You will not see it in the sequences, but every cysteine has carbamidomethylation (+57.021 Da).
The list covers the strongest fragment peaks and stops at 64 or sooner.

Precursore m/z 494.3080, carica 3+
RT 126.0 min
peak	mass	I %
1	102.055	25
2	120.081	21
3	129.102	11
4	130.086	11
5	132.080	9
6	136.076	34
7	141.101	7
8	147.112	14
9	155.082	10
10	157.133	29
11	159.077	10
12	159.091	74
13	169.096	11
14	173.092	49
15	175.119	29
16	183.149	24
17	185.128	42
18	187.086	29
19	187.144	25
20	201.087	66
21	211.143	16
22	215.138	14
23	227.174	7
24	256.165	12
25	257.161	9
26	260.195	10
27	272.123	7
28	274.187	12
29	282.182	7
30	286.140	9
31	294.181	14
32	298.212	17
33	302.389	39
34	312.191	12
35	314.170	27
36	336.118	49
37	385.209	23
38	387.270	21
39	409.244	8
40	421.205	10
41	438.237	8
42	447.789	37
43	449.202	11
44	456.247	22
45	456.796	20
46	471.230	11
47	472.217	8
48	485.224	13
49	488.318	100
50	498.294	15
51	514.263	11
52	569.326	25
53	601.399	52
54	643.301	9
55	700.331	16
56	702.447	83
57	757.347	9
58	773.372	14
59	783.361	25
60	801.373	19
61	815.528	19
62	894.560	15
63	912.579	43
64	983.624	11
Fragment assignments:
y1: 175.119
y2: 274.187
y3: 387.270
y4: 488.318
y5: 601.399
y6: 702.447
y7: 815.528
y8: 912.579
y8²⁺: 456.796
y9: 983.624
b2: 201.087
b3: 314.170
b4: 385.209
b5: 498.294
b6: 569.326
y2-NH3: 257.161
y8-H2O: 894.560
y8-H2O²⁺: 447.789
a2: 173.092
int AP-CO: 141.101
int IA-CO: 157.133
int AP: 169.096
int PL-CO: 183.149
int IA: 185.128
int LT-CO: 187.144
int PL: 211.143
int LT: 215.138
int AIA: 256.165
int IAP: 282.182
int PLT-H2O: 294.181
int IAI: 298.212
int PLT: 312.191
immonium E: 102.055
Interpretation: AEIAIAPLTITLVR
P(correct): 99%
Formula: C68H121N17O19
Calculated mass: 1479.9025 Da
Share of listed intensity explained: 63%
Bonds covered: 12 of 13
Order not shown by the fragments: A1-E2

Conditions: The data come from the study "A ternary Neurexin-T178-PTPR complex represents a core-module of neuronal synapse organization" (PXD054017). Species in the dataset: Mus musculus and Rattus norvegicus. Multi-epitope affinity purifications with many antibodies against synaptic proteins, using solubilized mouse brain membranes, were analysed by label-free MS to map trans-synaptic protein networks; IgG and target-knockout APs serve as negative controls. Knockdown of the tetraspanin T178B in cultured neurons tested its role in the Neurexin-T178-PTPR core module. Sample details: material: brain membrane fraction; treatment: none (input membranes); method: Q Exactive HF-X, HCD top25. Enzyme: trypsin. The data were collected using HCD fragmentation.